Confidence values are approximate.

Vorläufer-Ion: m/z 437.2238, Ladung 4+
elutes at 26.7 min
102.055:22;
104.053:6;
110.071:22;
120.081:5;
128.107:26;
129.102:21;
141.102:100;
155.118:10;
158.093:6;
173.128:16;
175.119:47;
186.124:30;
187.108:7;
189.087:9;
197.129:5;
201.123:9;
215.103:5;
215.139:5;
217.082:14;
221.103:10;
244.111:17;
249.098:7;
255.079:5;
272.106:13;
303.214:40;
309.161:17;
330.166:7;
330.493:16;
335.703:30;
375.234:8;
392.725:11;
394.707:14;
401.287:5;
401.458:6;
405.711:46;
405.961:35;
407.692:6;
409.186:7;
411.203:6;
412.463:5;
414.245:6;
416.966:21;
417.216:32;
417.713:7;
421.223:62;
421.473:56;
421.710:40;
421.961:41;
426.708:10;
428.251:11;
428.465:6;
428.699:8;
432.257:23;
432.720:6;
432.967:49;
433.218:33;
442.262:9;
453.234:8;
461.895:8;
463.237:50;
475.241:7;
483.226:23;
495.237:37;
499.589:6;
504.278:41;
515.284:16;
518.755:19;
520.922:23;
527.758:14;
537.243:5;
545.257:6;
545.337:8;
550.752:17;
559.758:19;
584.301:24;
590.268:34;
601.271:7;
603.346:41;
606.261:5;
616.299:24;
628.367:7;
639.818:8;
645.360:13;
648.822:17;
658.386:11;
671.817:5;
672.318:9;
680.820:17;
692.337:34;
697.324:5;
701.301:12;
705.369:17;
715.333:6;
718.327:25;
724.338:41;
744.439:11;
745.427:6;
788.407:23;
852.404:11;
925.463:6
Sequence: K(+57.02)LSELEHM(+15.99)C(+57.02)LEKR
Conf.: favoured
Not ruled out: (+57.02)-KLSELEHM(+15.99)C(+57.02)LEKR [outside chance]
These differ only in where the modification sits.
Protein: Chromosome condensation protein dpy-27 (dpy-27, P48996) | Residues: 952-964 | Organism: Caenorhabditis elegans | Measured neutral mass: 1744.866 Da
Ion assignments, assuming the first: imm E 102.055, imm M 104.053, imm H 110.071, b2-H2O 2+ 141.102, y1-NH3 158.093, y1 175.119, y2 303.214, int LSE 330.166, y7 3+ 330.493, y6-CH4SO 2+ 394.707, y9 3+ 411.203, y3-H2O 414.245, precursor-CH4SO 4+ 421.223, precursor-CH4SO 4+ isotope 421.473, y6 2+ 426.708, y3 432.257, precursor-H2O 4+ 432.720, precursor-NH3 4+ 432.967, precursor-NH3 4+ isotope 433.218, y7-CH4SO 2+ 463.237, y11 3+ 483.226, y7 2+ 495.237, b4 515.284, y12 3+ 520.922, y8-CH4SO 2+ 527.758, y4 545.337, y8-H2O 2+ 550.752, y8 2+ 559.758, y9-CH4SO 2+ 584.301, b9 2+ 601.271, y9 2+ 616.299, b5 628.367, y10-CH4SO 2+ 648.822, y10-H2O 2+ 671.817, y10 2+ 680.820, y11-CH4SO 2+ 692.337, y5 705.369, y11-H2O 2+ 715.333, y11 2+ 724.338, y6-CH4SO 788.407, y6 852.404, y7-CH4SO 925.463

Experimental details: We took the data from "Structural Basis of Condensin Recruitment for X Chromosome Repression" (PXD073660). The sample was prepared from Caenorhabditis elegans. Sample details: treatment: BS3 cross-linking; dose: 0.5 mM BS3; extract: in-gel trypsin digest of cross-linked bands. For digestion, trypsin was used. Recorded on Orbitrap Ascend.